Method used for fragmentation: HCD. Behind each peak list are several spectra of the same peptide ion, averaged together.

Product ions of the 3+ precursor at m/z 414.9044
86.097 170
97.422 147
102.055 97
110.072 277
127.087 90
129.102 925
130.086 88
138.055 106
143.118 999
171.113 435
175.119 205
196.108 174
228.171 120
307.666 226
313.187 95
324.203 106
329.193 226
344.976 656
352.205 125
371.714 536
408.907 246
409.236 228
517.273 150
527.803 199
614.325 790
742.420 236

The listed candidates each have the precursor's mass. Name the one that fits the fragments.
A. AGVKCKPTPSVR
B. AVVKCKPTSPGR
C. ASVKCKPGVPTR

B, i.e. AVVKCKPTSPGR. The matched b and y ions number 1 for A, 8 for B and 1 for C.

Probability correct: 99%
Peak identities: 175.119 (y1) | 329.193 (y3) | 517.273 (y5) | 614.325 (y6) | 307.666 (y6++) | 742.420 (y7) | 371.714 (y7++) | 171.113 (b2) | 143.118 (a2) | 228.171 (internal-VK)